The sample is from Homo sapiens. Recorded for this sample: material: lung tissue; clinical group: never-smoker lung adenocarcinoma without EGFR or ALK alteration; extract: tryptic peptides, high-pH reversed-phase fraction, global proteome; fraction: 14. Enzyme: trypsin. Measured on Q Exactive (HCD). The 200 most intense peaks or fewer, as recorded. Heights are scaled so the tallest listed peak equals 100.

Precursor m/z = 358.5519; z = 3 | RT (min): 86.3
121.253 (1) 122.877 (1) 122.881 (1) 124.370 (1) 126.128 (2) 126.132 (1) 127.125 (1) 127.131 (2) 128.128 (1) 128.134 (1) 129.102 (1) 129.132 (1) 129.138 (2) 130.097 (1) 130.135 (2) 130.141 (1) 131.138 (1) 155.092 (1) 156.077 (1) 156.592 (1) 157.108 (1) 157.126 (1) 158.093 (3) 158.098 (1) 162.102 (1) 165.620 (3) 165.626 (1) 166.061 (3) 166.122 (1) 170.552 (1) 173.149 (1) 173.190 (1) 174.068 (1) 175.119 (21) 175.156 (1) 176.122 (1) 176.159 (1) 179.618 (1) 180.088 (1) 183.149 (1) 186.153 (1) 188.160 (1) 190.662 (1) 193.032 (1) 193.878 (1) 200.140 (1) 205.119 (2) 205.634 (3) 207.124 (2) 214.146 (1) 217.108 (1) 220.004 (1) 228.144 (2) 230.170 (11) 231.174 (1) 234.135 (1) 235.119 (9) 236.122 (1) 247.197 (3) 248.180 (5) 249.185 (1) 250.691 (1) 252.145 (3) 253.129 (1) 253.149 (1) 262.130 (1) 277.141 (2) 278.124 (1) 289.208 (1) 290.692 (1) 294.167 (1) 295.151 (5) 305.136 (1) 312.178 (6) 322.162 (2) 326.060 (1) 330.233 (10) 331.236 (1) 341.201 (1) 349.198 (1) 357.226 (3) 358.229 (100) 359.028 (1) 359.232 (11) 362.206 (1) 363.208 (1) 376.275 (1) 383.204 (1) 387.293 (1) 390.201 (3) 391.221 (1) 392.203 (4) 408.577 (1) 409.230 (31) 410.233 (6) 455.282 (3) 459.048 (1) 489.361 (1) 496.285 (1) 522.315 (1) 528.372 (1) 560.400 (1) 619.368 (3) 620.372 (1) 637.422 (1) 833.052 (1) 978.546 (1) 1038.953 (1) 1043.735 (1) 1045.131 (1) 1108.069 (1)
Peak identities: 175.119 -> y1 +R, 312.178 -> y2 +H, 156.592 -> y2²⁺, 409.230 -> y3 +P, 205.119 -> y3²⁺, 522.315 -> y4 +L, 619.368 -> y5 +P, 455.282 -> b2 +[+229.1629]-QP, 157.108 -> y1-H2O, 158.093 -> y1-NH3, 294.167 -> y2-H2O, 295.151 -> y2-NH3, 391.221 -> y3-H2O, 392.203 -> y3-NH3, 330.233 -> a1, 207.124 -> PH-CO internal, 235.119 -> PH internal, 230.170 -> tag ion, 126.128 -> reporter ion, 126.132 -> reporter ion, 127.125 -> reporter ion, 127.131 -> reporter ion, 128.128 -> reporter ion, 128.134 -> reporter ion, 129.132 -> reporter ion, 129.138 -> reporter ion, 130.135 -> reporter ion, 130.141 -> reporter ion, 131.138 -> reporter ion, 176.122 -> y1 M+1, 231.174 -> tag ion M+1, 236.122 -> PH internal M+1, 331.236 -> a1 M+1, 410.233 -> y3 M+1, 620.372 -> y5 M+1
Assignment: [+229.1629]-QPPLPHR [99%]
Precursor error: -0.5 ppm
Matched intensity: 43%
Bonds covered: 5 of 6
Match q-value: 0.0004
Source protein: KH domain-containing, RNA-binding, signal transduction-associated protein 1 (KHDRBS1, Q07666)
Protein positions: 37-43
Taxon: Homo sapiens
Order taken from the database: Q1-P2